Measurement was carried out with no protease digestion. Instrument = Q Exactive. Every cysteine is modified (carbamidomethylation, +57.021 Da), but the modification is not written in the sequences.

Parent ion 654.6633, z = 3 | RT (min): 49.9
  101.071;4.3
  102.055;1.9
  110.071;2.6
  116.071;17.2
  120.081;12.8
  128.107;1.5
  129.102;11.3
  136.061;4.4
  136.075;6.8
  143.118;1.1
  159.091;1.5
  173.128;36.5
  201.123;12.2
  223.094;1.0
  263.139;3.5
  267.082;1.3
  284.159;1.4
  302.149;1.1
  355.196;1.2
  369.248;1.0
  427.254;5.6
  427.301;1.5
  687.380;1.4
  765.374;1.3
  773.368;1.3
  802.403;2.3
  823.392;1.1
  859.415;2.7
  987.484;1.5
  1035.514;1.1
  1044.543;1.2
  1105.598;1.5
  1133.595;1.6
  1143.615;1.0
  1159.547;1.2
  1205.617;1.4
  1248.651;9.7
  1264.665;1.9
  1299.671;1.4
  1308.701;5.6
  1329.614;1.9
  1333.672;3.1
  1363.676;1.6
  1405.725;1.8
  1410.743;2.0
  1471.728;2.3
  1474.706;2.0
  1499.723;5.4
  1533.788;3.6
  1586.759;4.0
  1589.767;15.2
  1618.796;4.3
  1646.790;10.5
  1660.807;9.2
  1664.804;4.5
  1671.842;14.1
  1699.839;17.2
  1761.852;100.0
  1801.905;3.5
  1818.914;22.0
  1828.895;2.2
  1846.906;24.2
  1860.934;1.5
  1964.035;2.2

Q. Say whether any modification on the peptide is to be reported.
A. No, nothing to report.

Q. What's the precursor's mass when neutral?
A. Using (m/z − 1.00728) × 3, the mass is 1960.968 Da.

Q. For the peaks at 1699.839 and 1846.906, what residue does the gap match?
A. Subtraction gives 147.067, which matches the residue mass of phenylalanine (F) (147.068).

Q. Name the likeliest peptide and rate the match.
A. TVTAPEDTRRICEGLFP - secure, 99%

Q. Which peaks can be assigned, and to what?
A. 102.06 imm E; 116.07 y1; 120.08 imm F; 173.13 a2; 201.12 b2; 263.14 y2; 284.16 b3-18; 355.20 b4-18; 765.37 b13^2+; 1248.65 y10; 1363.68 y11; 1474.71 y12-18; 1586.76 b14; 1589.77 y13; 1660.81 y14; 1671.84 a15; 1699.84 b15; 1761.85 y15; 1818.91 a16; 1828.90 b16-18; 1846.91 b16; 1860.93 y16

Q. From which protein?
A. Phosphomannomutase 2 (Pmm2, Q9Z2M7), residues 226 to 242.

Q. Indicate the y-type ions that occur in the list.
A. y1, y2, y10, y11, y13, y14, y15 and y16.

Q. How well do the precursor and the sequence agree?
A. The deviation from the calculated m/z of 654.6632 is +0.2 ppm.

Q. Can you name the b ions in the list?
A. b2, b13, b14, b15 and b16.